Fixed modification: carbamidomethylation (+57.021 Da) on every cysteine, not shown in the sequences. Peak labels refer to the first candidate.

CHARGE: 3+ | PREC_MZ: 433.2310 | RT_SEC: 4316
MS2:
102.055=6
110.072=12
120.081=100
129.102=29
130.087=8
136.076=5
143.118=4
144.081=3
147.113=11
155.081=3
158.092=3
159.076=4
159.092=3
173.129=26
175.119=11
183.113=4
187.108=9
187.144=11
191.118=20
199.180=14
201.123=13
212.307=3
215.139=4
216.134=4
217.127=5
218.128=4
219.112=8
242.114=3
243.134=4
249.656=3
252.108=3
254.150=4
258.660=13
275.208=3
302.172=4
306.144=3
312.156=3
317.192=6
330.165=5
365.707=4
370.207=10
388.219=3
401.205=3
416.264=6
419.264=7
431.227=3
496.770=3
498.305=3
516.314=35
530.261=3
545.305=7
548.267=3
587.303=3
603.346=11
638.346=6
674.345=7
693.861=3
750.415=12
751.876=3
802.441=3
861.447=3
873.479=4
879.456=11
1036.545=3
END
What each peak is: {"147.113": "y1+ +K", "275.208": "y2+ +K", "419.264": "y4+ +GS", "516.314": "y5+ +P", "258.660": "y5++", "603.346": "y6+ +S", "302.172": "y6++", "750.415": "y7+ +F", "879.456": "y8+ +E", "496.770": "y9++ +L", "219.112": "b2+ +FA", "306.144": "b3+ +S", "548.267": "b5+ +LE", "129.102": "y1-H2O+", "130.087": "y1-NH3+", "498.305": "y5-H2O+", "249.656": "y5-H2O++", "861.447": "y8-H2O+", "431.227": "y8-H2O++", "530.261": "b5-H2O+", "191.118": "a2+", "155.081": "internal PG", "159.076": "internal AS", "173.129": "internal SL-CO", "183.113": "internal SL-H2O", "201.123": "internal SL", "215.139": "internal LE-CO", "216.134": "internal SK", "242.114": "internal SPG", "243.134": "internal LE", "312.156": "internal SLE-H2O", "330.165": "internal SLE", "370.207": "internal PGSK", "401.205": "internal ASLE", "102.055": "imm. E", "120.081": "imm. F"}
Rank 1: FASLEFSPGSKK (confidence 0.99)
Modified residues: none
Theoretical neutral mass: 1296.6714 Da
Precursor mass error: -0.2 ppm
Intensity explained: 72%
Protein match: ER membrane protein complex subunit 1 (Emc1, Q8C7X2)
Protein positions: 43-54
Observed mass: 1296.671 Da
Residues the ladder does not order: F1-A2, G9-S10

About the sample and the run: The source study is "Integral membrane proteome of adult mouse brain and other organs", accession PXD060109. Derived from Mus musculus. Conditions of this sample: genotype: wild type; material: spleen; extract: integral membrane fraction (carbonate-extracted); time: adult. The digest was prepared with trypsin.